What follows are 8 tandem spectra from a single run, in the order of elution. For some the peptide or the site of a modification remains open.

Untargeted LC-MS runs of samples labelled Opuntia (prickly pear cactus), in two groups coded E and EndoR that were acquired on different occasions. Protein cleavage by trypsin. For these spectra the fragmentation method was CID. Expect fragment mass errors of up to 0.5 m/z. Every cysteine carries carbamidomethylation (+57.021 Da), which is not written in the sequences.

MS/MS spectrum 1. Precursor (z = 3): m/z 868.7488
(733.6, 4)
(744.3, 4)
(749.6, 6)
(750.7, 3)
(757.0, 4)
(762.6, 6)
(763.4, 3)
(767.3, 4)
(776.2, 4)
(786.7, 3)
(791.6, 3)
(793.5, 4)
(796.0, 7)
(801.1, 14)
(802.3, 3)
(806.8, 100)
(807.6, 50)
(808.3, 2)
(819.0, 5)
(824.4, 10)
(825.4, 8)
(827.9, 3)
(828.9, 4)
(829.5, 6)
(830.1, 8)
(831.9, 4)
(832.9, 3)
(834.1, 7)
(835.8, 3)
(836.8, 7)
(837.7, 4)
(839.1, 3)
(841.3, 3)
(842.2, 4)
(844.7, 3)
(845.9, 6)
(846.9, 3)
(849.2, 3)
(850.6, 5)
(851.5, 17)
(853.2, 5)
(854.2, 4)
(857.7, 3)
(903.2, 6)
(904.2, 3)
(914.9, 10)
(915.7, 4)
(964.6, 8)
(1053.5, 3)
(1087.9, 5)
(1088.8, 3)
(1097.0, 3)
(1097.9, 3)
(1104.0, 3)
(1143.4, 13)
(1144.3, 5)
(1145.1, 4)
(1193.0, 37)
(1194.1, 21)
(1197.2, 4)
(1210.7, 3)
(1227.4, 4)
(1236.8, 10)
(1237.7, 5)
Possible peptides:
  DAPM[+15.9949]FVVGVNEHEYKPDLDIVSN (weak, 60%)
  anything else (weak, 40%)
Measured neutral mass: 2603.225 Da
What each peak is:
(733.6, 4) ?
(744.3, 4) ?
(749.6, 6) ?
(750.7, 3) ?
(757.0, 4) ?
(762.6, 6) ?
(763.4, 3) ?
(767.3, 4) ?
(776.2, 4) ?
(786.7, 3) ?
(791.6, 3) ?
(793.5, 4) ?
(796.0, 7) ?
(801.1, 14) ?
(802.3, 3) ?
(806.8, 100) y21³⁺
(807.6, 50) ?
(808.3, 2) ?
(819.0, 5) ?
(824.4, 10) ?
(825.4, 8) ?
(827.9, 3) ?
(828.9, 4) ?
(829.5, 6) ?
(830.1, 8) ?
(831.9, 4) ?
(832.9, 3) ?
(834.1, 7) ?
(835.8, 3) ?
(836.8, 7) ?
(837.7, 4) ?
(839.1, 3) ?
(841.3, 3) ?
(842.2, 4) ?
(844.7, 3) ?
(845.9, 6) ?
(846.9, 3) ?
(849.2, 3) ?
(850.6, 5) ?
(851.5, 17) ?
(853.2, 5) ?
(854.2, 4) ?
(857.7, 3) ?
(903.2, 6) ?
(904.2, 3) ?
(914.9, 10) y16²⁺
(915.7, 4) ?
(964.6, 8) ?
(1053.5, 3) ?
(1087.9, 5) ?
(1088.8, 3) ?
(1097.0, 3) ?
(1097.9, 3) ?
(1104.0, 3) ?
(1143.4, 13) b20²⁺
(1144.3, 5) ?
(1145.1, 4) ?
(1193.0, 37) b21²⁺
(1194.1, 21) ?
(1197.2, 4) ?
(1210.7, 3) ?
(1227.4, 4) ?
(1236.8, 10) b22²⁺
(1237.7, 5) ?

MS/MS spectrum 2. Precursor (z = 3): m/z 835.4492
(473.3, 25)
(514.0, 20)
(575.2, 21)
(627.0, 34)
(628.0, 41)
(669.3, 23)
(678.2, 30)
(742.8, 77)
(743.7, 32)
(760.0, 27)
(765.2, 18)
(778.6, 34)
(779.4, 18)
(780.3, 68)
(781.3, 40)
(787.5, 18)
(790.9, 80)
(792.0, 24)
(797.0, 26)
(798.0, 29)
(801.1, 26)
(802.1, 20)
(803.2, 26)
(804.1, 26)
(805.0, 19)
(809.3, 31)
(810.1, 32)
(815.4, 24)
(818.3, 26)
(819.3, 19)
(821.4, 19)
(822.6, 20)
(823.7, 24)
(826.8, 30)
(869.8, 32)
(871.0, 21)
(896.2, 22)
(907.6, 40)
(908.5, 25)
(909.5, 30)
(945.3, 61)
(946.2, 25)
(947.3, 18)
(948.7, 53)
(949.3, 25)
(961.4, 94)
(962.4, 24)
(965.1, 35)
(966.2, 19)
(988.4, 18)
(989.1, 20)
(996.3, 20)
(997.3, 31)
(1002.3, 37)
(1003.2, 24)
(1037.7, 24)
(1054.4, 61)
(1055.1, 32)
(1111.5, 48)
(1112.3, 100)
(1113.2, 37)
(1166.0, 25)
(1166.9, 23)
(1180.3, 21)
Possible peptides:
  [+27.9949]-VETGVLKPGM[+15.9949]VVTFGPTGLTTEVK (very weak, 20%)
  [+27.9949]-VETGVIKPGM[+15.9949]VVTFGPTGLTTEVK (very weak, 20%)
  anything else (weak, 60%)
Measured neutral mass: 2503.326 Da
What each peak is (best match):
(473.3, 25) y9²⁺
(514.0, 20) b5
(575.2, 21) y11²⁺
(627.0, 34) b6
(628.0, 41) b12²⁺
(669.3, 23) b13-H2O²⁺
(678.2, 30) b13²⁺
(742.8, 77) ?
(743.7, 32) ?
(760.0, 27) ?
(765.2, 18) ?
(778.6, 34) ?
(779.4, 18) ?
(780.3, 68) b15²⁺
(781.3, 40) ?
(787.5, 18) ?
(790.9, 80) ?
(792.0, 24) ?
(797.0, 26) ?
(798.0, 29) ?
(801.1, 26) ?
(802.1, 20) ?
(803.2, 26) ?
(804.1, 26) ?
(805.0, 19) ?
(809.3, 31) ?
(810.1, 32) ?
(815.4, 24) ?
(818.3, 26) ?
(819.3, 19) ?
(821.4, 19) ?
(822.6, 20) ?
(823.7, 24) ?
(826.8, 30) y16²⁺
(869.8, 32) ?
(871.0, 21) ?
(896.2, 22) ?
(907.6, 40) b18²⁺
(908.5, 25) ?
(909.5, 30) ?
(945.3, 61) y9
(946.2, 25) y9+i
(947.3, 18) ?
(948.7, 53) ?
(949.3, 25) ?
(961.4, 94) ?
(962.4, 24) ?
(965.1, 35) ?
(966.2, 19) ?
(988.4, 18) ?
(989.1, 20) ?
(996.3, 20) y19²⁺
(997.3, 31) ?
(1002.3, 37) y10
(1003.2, 24) y10+i
(1037.7, 24) ?
(1054.4, 61) ?
(1055.1, 32) ?
(1111.5, 48) ?
(1112.3, 100) ?
(1113.2, 37) ?
(1166.0, 25) ?
(1166.9, 23) ?
(1180.3, 21) ?

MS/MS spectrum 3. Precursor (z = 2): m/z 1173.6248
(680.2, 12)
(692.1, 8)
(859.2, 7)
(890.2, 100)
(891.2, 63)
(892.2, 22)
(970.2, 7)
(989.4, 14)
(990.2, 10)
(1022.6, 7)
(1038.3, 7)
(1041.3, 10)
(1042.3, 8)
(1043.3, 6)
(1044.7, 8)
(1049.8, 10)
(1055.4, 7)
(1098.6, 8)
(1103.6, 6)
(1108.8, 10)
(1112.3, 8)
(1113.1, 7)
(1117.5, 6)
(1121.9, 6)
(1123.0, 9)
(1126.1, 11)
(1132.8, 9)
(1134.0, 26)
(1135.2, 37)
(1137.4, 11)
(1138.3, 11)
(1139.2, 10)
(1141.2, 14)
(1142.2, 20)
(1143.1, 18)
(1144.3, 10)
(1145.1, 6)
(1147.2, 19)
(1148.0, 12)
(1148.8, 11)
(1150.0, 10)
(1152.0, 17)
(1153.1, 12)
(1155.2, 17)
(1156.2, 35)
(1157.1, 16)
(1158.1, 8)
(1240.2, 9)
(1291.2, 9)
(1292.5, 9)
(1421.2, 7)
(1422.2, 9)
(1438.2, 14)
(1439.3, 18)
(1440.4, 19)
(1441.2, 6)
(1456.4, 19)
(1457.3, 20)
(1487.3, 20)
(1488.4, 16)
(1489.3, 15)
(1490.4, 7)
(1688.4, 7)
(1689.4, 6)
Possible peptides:
  ALVNM[+15.9949]ISNPVNSTVPIASEVFK (very weak, 35%)
  anything else (moderate, 65%)
Measured neutral mass: 2345.235 Da
What each peak is:
(680.2, 12) y6
(692.1, 8) ?
(859.2, 7) b8
(890.2, 100) y8
(891.2, 63) y8+i
(892.2, 22) ?
(970.2, 7) ?
(989.4, 14) y9
(990.2, 10) y9+i
(1022.6, 7) ?
(1038.3, 7) b10-NH3
(1041.3, 10) ?
(1042.3, 8) ?
(1043.3, 6) ?
(1044.7, 8) ?
(1049.8, 10) ?
(1055.4, 7) b10
(1098.6, 8) ?
(1103.6, 6) ?
(1108.8, 10) ?
(1112.3, 8) ?
(1113.1, 7) ?
(1117.5, 6) ?
(1121.9, 6) ?
(1123.0, 9) ?
(1126.1, 11) ?
(1132.8, 9) ?
(1134.0, 26) ?
(1135.2, 37) ?
(1137.4, 11) ?
(1138.3, 11) ?
(1139.2, 10) ?
(1141.2, 14) ?
(1142.2, 20) ?
(1143.1, 18) ?
(1144.3, 10) ?
(1145.1, 6) ?
(1147.2, 19) ?
(1148.0, 12) ?
(1148.8, 11) ?
(1150.0, 10) ?
(1152.0, 17) ?
(1153.1, 12) ?
(1155.2, 17) ?
(1156.2, 35) ?
(1157.1, 16) ?
(1158.1, 8) ?
(1240.2, 9) ?
(1291.2, 9) y12
(1292.5, 9) ?
(1421.2, 7) ?
(1422.2, 9) ?
(1438.2, 14) ?
(1439.3, 18) b14-NH3
(1440.4, 19) b14-NH3+i
(1441.2, 6) ?
(1456.4, 19) b14
(1457.3, 20) b14+i
(1487.3, 20) y14
(1488.4, 16) y14+i
(1489.3, 15) ?
(1490.4, 7) ?
(1688.4, 7) ?
(1689.4, 6) ?

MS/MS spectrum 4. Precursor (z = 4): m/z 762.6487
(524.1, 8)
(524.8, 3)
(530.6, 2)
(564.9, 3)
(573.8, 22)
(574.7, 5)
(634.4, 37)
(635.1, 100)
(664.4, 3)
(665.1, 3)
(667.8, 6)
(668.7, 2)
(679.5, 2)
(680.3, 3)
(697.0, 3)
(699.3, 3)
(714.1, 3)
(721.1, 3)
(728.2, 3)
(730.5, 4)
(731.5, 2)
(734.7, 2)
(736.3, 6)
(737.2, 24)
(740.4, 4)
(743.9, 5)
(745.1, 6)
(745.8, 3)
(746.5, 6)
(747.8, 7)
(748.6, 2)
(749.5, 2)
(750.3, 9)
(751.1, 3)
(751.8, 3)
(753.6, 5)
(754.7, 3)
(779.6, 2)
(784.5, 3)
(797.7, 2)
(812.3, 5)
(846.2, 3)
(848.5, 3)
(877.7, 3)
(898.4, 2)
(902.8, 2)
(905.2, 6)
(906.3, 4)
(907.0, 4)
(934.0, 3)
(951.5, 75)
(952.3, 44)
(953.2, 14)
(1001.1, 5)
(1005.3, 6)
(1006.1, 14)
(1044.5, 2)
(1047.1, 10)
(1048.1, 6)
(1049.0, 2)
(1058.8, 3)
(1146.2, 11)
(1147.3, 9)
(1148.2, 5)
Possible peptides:
  YAAITQDNGLVPIVEPEILLDGDHGIER (weak, 55%)
  anything else (weak, 45%)
Measured neutral mass: 3046.566 Da
What each peak is:
(524.1, 8) ?
(524.8, 3) ?
(530.6, 2) ?
(564.9, 3) ?
(573.8, 22) b11²⁺
(574.7, 5) ?
(634.4, 37) ?
(635.1, 100) y17³⁺
(664.4, 3) ?
(665.1, 3) ?
(667.8, 6) ?
(668.7, 2) ?
(679.5, 2) ?
(680.3, 3) ?
(697.0, 3) ?
(699.3, 3) ?
(714.1, 3) ?
(721.1, 3) ?
(728.2, 3) ?
(730.5, 4) ?
(731.5, 2) ?
(734.7, 2) ?
(736.3, 6) ?
(737.2, 24) ?
(740.4, 4) ?
(743.9, 5) ?
(745.1, 6) ?
(745.8, 3) ?
(746.5, 6) ?
(747.8, 7) ?
(748.6, 2) ?
(749.5, 2) ?
(750.3, 9) ?
(751.1, 3) ?
(751.8, 3) ?
(753.6, 5) ?
(754.7, 3) ?
(779.6, 2) ?
(784.5, 3) ?
(797.7, 2) ?
(812.3, 5) ?
(846.2, 3) ?
(848.5, 3) ?
(877.7, 3) ?
(898.4, 2) y8
(902.8, 2) ?
(905.2, 6) ?
(906.3, 4) ?
(907.0, 4) ?
(934.0, 3) ?
(951.5, 75) y17²⁺
(952.3, 44) ?
(953.2, 14) ?
(1001.1, 5) ?
(1005.3, 6) ?
(1006.1, 14) ?
(1044.5, 2) ?
(1047.1, 10) ?
(1048.1, 6) ?
(1049.0, 2) ?
(1058.8, 3) ?
(1146.2, 11) ?
(1147.3, 9) ?
(1148.2, 5) ?

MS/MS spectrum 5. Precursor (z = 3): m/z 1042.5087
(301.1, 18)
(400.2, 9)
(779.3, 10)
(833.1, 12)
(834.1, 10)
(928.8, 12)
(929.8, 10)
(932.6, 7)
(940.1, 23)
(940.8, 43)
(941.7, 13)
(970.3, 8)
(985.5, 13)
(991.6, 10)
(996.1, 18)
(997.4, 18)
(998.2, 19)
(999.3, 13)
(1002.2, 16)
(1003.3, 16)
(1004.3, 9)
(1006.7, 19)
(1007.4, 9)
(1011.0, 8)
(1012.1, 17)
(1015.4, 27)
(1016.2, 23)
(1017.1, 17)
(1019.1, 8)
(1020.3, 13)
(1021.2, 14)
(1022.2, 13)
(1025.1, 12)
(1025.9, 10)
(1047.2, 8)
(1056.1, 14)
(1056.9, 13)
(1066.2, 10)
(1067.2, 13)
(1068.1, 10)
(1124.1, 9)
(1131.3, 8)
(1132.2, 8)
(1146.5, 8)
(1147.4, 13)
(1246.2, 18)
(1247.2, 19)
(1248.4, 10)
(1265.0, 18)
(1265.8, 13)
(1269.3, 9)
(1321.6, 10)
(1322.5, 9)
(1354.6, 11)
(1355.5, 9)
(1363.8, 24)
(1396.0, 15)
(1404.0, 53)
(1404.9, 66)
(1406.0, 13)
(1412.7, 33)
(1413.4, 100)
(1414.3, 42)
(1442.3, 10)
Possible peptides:
  GPLENLADHLADPVNNNAWSYATNFVPGK via the M+1 peak (very weak, 25%)
  GPLEN[+0.9840]LADHLADPVNNNAWSYATNFVPGK (very weak, 5%)
  GPLENLADHLADPVN[+0.9840]NNAWSYATNFVPGK (very weak, 5%)
  GPLENLADHLADPVNNNAWSYATN[+0.9840]FVPGK (very weak, 5%)
  anything else (weak, 60%)
Measured neutral mass: 3124.504 Da (M+1 peak)
What each peak is (best match):
(301.1, 18) y3
(400.2, 9) y4
(779.3, 10) ?
(833.1, 12) y8
(834.1, 10) ?
(928.8, 12) ?
(929.8, 10) ?
(932.6, 7) ?
(940.1, 23) y17²⁺
(940.8, 43) ?
(941.7, 13) ?
(970.3, 8) ?
(985.5, 13) ?
(991.6, 10) ?
(996.1, 18) y9
(997.4, 18) y18²⁺
(998.2, 19) ?
(999.3, 13) ?
(1002.2, 16) ?
(1003.3, 16) ?
(1004.3, 9) ?
(1006.7, 19) ?
(1007.4, 9) ?
(1011.0, 8) ?
(1012.1, 17) ?
(1015.4, 27) ?
(1016.2, 23) ?
(1017.1, 17) ?
(1019.1, 8) ?
(1020.3, 13) ?
(1021.2, 14) b19²⁺
(1022.2, 13) ?
(1025.1, 12) ?
(1025.9, 10) ?
(1047.2, 8) ?
(1056.1, 14) ?
(1056.9, 13) ?
(1066.2, 10) y10-NH3
(1067.2, 13) ?
(1068.1, 10) ?
(1124.1, 9) ?
(1131.3, 8) b11
(1132.2, 8) ?
(1146.5, 8) b21²⁺
(1147.4, 13) ?
(1246.2, 18) b12
(1247.2, 19) ?
(1248.4, 10) ?
(1265.0, 18) ?
(1265.8, 13) ?
(1269.3, 9) y11
(1321.6, 10) ?
(1322.5, 9) ?
(1354.6, 11) ?
(1355.5, 9) ?
(1363.8, 24) ?
(1396.0, 15) ?
(1404.0, 53) b26-NH3²⁺ or b26-H2O²⁺
(1404.9, 66) ?
(1406.0, 13) ?
(1412.7, 33) b26²⁺
(1413.4, 100) ?
(1414.3, 42) ?
(1442.3, 10) b14

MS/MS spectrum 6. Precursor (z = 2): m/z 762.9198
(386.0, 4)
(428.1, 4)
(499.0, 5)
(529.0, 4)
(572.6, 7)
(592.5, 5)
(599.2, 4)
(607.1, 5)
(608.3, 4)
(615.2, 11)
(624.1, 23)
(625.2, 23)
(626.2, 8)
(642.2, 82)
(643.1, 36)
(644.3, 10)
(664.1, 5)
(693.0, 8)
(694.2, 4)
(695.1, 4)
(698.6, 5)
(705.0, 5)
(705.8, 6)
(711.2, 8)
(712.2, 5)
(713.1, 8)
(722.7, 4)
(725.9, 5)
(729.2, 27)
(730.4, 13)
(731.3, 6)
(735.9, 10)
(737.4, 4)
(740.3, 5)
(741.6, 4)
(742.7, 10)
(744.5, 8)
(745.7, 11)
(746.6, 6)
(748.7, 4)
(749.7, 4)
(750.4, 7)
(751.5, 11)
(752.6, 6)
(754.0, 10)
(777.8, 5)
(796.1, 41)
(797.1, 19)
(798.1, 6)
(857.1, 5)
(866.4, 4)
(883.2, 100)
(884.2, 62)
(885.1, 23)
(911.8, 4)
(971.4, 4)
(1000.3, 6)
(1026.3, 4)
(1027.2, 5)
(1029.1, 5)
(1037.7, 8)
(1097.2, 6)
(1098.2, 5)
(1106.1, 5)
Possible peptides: no confident match
Measured neutral mass: 1523.825 Da

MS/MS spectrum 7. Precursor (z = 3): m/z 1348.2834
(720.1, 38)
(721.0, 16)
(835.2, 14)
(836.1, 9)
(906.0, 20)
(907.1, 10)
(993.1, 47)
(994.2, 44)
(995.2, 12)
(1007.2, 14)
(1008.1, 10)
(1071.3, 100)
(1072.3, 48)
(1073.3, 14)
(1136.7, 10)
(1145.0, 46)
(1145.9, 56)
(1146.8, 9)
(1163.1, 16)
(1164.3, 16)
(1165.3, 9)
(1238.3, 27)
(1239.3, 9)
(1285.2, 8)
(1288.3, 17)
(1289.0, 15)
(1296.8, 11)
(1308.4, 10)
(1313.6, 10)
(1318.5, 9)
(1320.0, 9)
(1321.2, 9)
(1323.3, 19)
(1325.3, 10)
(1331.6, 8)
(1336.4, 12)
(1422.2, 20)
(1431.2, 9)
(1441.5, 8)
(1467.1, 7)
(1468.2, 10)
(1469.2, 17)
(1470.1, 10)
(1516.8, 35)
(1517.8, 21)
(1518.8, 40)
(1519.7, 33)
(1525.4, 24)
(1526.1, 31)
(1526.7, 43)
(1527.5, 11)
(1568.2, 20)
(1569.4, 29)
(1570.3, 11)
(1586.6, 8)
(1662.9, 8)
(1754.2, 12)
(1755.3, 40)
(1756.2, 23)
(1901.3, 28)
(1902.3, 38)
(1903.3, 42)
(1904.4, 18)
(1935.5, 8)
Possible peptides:
  FLGPFSEQTPSYLTGEFP[+15.9949]GDYGWDTAGLSADPETFAR (very weak, 25%)
  FLGPFSEQTPSYLTGEFPGDYGW[+15.9949]DTAGLSADPETFAR (very weak, 10%)
  anything else (moderate, 65%)
Measured neutral mass: 4041.828 Da
What each peak is (best match):
(720.1, 38) y6
(721.0, 16) y6+i
(835.2, 14) y7
(836.1, 9) y7+i
(906.0, 20) y8 or b8
(907.1, 10) ?
(993.1, 47) y9
(994.2, 44) ?
(995.2, 12) ?
(1007.2, 14) b9
(1008.1, 10) b9+i
(1071.3, 100) y20²⁺
(1072.3, 48) ?
(1073.3, 14) ?
(1136.7, 10) ?
(1145.0, 46) y21²⁺
(1145.9, 56) ?
(1146.8, 9) ?
(1163.1, 16) ?
(1164.3, 16) ?
(1165.3, 9) ?
(1238.3, 27) y23²⁺
(1239.3, 9) ?
(1285.2, 8) ?
(1288.3, 17) y24²⁺
(1289.0, 15) ?
(1296.8, 11) b23²⁺
(1308.4, 10) ?
(1313.6, 10) ?
(1318.5, 9) ?
(1320.0, 9) ?
(1321.2, 9) ?
(1323.3, 19) ?
(1325.3, 10) ?
(1331.6, 8) ?
(1336.4, 12) ?
(1422.2, 20) ?
(1431.2, 9) ?
(1441.5, 8) ?
(1467.1, 7) ?
(1468.2, 10) ?
(1469.2, 17) b27²⁺
(1470.1, 10) ?
(1516.8, 35) ?
(1517.8, 21) ?
(1518.8, 40) y28²⁺
(1519.7, 33) ?
(1525.4, 24) ?
(1526.1, 31) b28²⁺
(1526.7, 43) ?
(1527.5, 11) ?
(1568.2, 20) ?
(1569.4, 29) y29²⁺ or b29²⁺
(1570.3, 11) ?
(1586.6, 8) ?
(1662.9, 8) ?
(1754.2, 12) ?
(1755.3, 40) ?
(1756.2, 23) ?
(1901.3, 28) ?
(1902.3, 38) ?
(1903.3, 42) ?
(1904.4, 18) ?
(1935.5, 8) ?

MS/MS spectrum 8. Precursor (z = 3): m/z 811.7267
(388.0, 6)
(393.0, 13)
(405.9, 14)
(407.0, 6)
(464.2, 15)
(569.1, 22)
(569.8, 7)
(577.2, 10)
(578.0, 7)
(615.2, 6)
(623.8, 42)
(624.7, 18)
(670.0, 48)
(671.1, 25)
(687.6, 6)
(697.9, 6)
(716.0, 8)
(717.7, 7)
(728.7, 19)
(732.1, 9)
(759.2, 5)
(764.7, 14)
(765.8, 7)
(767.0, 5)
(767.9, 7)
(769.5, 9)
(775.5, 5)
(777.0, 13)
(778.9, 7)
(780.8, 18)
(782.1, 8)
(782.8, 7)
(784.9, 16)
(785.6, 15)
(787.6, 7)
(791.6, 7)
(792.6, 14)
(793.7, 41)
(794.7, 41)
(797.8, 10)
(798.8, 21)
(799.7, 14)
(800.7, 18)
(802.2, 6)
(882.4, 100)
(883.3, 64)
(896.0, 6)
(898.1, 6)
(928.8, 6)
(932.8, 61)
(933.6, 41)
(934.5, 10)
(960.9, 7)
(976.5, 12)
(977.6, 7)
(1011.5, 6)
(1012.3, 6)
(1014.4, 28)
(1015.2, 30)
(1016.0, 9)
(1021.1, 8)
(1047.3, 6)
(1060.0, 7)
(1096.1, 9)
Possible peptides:
  [+27.9949]-LTYYTPEYQPQDTDILAAFR (strong, 90%)
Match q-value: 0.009; Measured neutral mass: 2432.158 Da
What each peak is:
(388.0, 6) b3-H2O
(393.0, 13) y3
(405.9, 14) b3
(407.0, 6) ?
(464.2, 15) y4
(569.1, 22) b4
(569.8, 7) ?
(577.2, 10) y5
(578.0, 7) ?
(615.2, 6) ?
(623.8, 42) y11²⁺
(624.7, 18) ?
(670.0, 48) b5
(671.1, 25) b5+i
(687.6, 6) y12²⁺
(697.9, 6) ?
(716.0, 8) ?
(717.7, 7) ?
(728.7, 19) ?
(732.1, 9) ?
(759.2, 5) ?
(764.7, 14) b12²⁺
(765.8, 7) ?
(767.0, 5) ?
(767.9, 7) ?
(769.5, 9) y13²⁺
(775.5, 5) ?
(777.0, 13) ?
(778.9, 7) ?
(780.8, 18) ?
(782.1, 8) ?
(782.8, 7) ?
(784.9, 16) ?
(785.6, 15) ?
(787.6, 7) ?
(791.6, 7) ?
(792.6, 14) ?
(793.7, 41) ?
(794.7, 41) ?
(797.8, 10) ?
(798.8, 21) ?
(799.7, 14) ?
(800.7, 18) ?
(802.2, 6) ?
(882.4, 100) y15²⁺
(883.3, 64) ?
(896.0, 6) ?
(898.1, 6) ?
(928.8, 6) b15²⁺
(932.8, 61) y16²⁺
(933.6, 41) ?
(934.5, 10) ?
(960.9, 7) ?
(976.5, 12) b16-H2O²⁺
(977.6, 7) ?
(1011.5, 6) ?
(1012.3, 6) ?
(1014.4, 28) y17²⁺
(1015.2, 30) ?
(1016.0, 9) ?
(1021.1, 8) b17²⁺ or y9
(1047.3, 6) ?
(1060.0, 7) ?
(1096.1, 9) y18²⁺